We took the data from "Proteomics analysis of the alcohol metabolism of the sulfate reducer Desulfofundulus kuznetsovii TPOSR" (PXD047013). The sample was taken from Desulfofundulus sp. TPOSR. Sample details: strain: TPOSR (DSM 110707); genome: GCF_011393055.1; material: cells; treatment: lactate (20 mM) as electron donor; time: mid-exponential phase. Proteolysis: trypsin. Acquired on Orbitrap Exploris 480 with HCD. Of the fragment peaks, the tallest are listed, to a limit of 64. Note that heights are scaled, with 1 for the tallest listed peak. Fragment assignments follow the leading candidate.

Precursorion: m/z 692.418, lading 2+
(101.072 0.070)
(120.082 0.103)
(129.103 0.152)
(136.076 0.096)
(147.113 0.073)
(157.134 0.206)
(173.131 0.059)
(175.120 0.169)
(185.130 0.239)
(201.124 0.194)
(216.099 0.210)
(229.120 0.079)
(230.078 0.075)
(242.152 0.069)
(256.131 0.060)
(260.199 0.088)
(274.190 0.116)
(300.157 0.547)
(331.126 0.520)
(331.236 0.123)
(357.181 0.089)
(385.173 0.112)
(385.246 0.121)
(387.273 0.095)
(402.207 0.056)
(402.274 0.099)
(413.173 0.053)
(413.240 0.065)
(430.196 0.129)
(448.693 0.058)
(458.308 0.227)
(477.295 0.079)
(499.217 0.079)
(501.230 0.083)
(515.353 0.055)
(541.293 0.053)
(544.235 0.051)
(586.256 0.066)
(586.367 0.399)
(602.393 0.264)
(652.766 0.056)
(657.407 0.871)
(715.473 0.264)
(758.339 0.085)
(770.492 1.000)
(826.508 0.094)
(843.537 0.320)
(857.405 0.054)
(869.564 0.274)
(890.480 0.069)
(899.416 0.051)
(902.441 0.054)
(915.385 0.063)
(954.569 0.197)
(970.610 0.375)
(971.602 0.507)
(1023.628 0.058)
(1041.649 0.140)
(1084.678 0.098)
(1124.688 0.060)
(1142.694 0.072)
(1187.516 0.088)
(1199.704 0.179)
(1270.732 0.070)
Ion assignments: [(147.11, "y1 +K"), (260.20, "y2 +L"), (331.24, "y3 +A"), (402.27, "y4 +A"), (515.35, "y5 +L"), (602.39, "y6 +S"), (715.47, "y7 +L"), (843.54, "y8 +Q"), (971.60, "y9 +Q"), (1084.68, "y10 +L"), (1199.70, "y11 +D"), (1270.73, "y12 +A"), (185.13, "b2 +LA"), (300.16, "b3 +D"), (413.24, "b4 +L"), (541.29, "b5 +Q"), (129.10, "y1-H2O"), (385.25, "y4-NH3"), (826.51, "y8-NH3"), (954.57, "y9-NH3"), (477.30, "y9-H2O 2+"), (157.13, "a2"), (357.18, "internal DLQ"), (101.07, "Q immonium")]
First choice: LADLQQLSLAALK (confident)
Theoretical neutral mass: 1382.8133 Da; Share of listed intensity explained: 38%; Bonds covered: 12 of 12; From protein: DUF106 domain-containing protein (SAMN02745219_00145, A0A1M6AH47); Residues: 62-74
Likely interfering peptide: TNDVAGDGTTTATVLAQAIVR, charge 3, m/z 692.03; its peaks: y1 175.12, b2 216.10, y2 274.19, b3 331.13, y3 387.27, b4 430.20, y4 458.31, b5 501.23, y5 586.37, y6 657.41, y7 770.49, y8 869.56, y9 970.61, y10 1041.65, y11 1142.69